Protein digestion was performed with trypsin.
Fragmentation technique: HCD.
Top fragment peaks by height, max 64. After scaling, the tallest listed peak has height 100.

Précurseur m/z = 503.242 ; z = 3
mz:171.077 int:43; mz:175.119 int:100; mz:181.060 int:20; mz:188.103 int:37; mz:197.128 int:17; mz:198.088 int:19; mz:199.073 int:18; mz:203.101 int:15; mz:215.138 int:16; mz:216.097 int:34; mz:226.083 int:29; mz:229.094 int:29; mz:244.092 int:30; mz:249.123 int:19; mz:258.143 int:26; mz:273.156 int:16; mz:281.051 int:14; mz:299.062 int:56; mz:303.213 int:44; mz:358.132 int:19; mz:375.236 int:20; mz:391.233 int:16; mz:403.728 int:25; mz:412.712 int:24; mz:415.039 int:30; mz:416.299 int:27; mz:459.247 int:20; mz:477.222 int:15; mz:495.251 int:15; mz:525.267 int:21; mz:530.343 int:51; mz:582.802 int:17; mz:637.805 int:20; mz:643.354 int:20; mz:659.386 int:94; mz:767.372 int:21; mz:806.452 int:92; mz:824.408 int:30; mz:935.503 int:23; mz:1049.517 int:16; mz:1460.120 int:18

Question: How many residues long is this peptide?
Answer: 12 residues in total.

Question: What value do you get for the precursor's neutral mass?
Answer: M = (m/z − 1.00728) × 3 = 1506.704 Da.

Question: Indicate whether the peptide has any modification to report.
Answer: No modification to report.

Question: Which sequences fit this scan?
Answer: NTENNEFENIKR
Probability: 0.99

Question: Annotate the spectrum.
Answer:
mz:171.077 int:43 n/a; mz:175.119 int:100 y1; mz:181.060 int:20 n/a; mz:188.103 int:37 a2; mz:197.128 int:17 n/a; mz:198.088 int:19 b2-H2O; mz:199.073 int:18 b2-NH3; mz:203.101 int:15 n/a; mz:215.138 int:16 n/a; mz:216.097 int:34 b2; mz:226.083 int:29 int EN-H2O; mz:229.094 int:29 int NN; mz:244.092 int:30 int EN; mz:249.123 int:19 n/a; mz:258.143 int:26 n/a; mz:273.156 int:16 n/a; mz:281.051 int:14 n/a; mz:299.062 int:56 n/a; mz:303.213 int:44 y2; mz:358.132 int:19 n/a; mz:375.236 int:20 n/a; mz:391.233 int:16 n/a; mz:403.728 int:25 y6++; mz:412.712 int:24 n/a; mz:415.039 int:30 n/a; mz:416.299 int:27 y3; mz:459.247 int:20 y7-H2O++; mz:477.222 int:15 n/a; mz:495.251 int:15 n/a; mz:525.267 int:21 y8++; mz:530.343 int:51 y4; mz:582.802 int:17 n/a; mz:637.805 int:20 y10-H2O++; mz:643.354 int:20 n/a; mz:659.386 int:94 y5; mz:767.372 int:21 n/a; mz:806.452 int:92 y6; mz:824.408 int:30 n/a; mz:935.503 int:23 y7; mz:1049.517 int:16 y8; mz:1460.120 int:18 n/a

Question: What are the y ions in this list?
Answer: y1, y2, y3, y4, y5, y6, y7 and y8.

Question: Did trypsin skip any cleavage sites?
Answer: 1, namely after K11.